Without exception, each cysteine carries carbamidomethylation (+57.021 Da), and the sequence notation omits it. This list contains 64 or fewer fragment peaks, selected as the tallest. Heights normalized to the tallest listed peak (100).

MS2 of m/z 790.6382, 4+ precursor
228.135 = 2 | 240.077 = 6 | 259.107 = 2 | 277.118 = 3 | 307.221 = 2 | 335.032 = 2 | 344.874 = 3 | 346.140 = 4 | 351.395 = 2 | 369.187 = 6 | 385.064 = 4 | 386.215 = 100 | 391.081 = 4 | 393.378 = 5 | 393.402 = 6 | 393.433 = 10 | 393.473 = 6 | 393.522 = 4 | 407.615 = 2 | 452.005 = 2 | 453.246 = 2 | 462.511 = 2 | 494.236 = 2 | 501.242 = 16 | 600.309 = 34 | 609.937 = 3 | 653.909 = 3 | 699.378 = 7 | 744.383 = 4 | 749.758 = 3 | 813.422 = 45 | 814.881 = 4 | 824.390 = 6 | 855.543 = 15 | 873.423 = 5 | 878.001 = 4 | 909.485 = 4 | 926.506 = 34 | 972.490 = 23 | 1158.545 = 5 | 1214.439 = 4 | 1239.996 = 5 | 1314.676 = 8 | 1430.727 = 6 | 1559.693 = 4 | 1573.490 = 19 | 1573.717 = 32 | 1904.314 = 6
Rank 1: ALGHDLHEVGEGQVDAEFESILNVVDPNR, probability 90%
PTMs: none | Elemental formula: C136H211N39O48 | Monoisotopic mass: 3158.5269 Da | Precursor mass error: -1.0 ppm | Measured neutral mass: 3158.524 Da
Identified fragments:
- y3, 386.215
- y4, 501.242
- y5, 600.309
- y6, 699.378
- y7, 813.422
- y8, 926.506
- b5, 494.236
- b7, 744.383
- b8, 873.423
- b9, 972.490
- b11, 1158.545
- b16²⁺, 814.881
- y3-NH3, 369.187
- y8-NH3, 909.485
- QV internal, 228.135
- EF-H2O internal, 259.107
- EF internal, 277.118

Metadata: The sample was prepared from Schistosoma mansoni. Sample conditions: material: esophageal fragment; time: adult, 45 days after mouse infection. Proteolysis: trypsin.